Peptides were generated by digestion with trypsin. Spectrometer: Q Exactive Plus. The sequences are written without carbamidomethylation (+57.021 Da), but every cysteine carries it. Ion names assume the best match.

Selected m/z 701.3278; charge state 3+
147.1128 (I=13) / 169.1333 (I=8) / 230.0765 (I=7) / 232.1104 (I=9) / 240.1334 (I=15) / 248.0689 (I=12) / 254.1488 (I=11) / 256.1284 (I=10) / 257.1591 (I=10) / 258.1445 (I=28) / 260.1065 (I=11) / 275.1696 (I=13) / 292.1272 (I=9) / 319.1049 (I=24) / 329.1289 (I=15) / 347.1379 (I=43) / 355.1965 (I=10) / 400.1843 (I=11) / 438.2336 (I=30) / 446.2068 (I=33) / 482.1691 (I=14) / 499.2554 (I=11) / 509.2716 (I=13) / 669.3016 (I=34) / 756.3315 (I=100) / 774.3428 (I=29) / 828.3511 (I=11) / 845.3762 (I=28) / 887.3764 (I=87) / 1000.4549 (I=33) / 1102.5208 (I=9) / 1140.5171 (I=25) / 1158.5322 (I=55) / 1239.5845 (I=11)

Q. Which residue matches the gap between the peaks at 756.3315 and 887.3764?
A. The two peaks differ by 131.0449; this matches methionine (M), residue mass 131.0405.

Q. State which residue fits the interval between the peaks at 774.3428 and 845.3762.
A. The residue matching the gap of 71.0334 is alanine (A), residue mass 71.0371.

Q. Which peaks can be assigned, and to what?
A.
* 147.1128 = y1 +K
* 275.1696 = y2 +Q
* 438.2336 = y3 +Y
* 509.2716 = y4 +A
* 669.3016 = y5 +C
* 756.3315 = y6 +S
* 887.3764 = y7 +M
* 1000.4549 = y8 +L
* 1158.5322 = y10 +GT
* 347.1379 = b3 +VSC
* 446.2068 = b4 +V
* 774.3428 = b7 +VND
* 845.3762 = b8 +A
* 1102.5208 = b11 +VGT
* 257.1591 = y2-H2O
* 258.1445 = y2-NH3
* 1140.5171 = y10-H2O
* 1239.5845 = y11-H2O
* 329.1289 = b3-H2O
* 828.3511 = b8-NH3
* 230.0765 = ND internal
* 232.1104 = CV-CO internal
* 248.0689 = SC internal
* 260.1065 = CV internal
* 292.1272 = YQ internal
* 319.1049 = SCA internal
* 400.1843 = VNDA internal
* 482.1691 = SCAY internal

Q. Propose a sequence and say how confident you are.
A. VSCVVNDAVGTLMSCAYQK
Reliability: 99%

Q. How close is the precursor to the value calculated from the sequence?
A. The calculated m/z equals 701.3287; accordingly, the error equals -1.3 ppm.

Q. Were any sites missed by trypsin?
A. Zero missed sites.

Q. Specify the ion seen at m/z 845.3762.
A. The peak at m/z 845.3762 is b8: the first 8 residues (VSCVVNDA), charge 1+.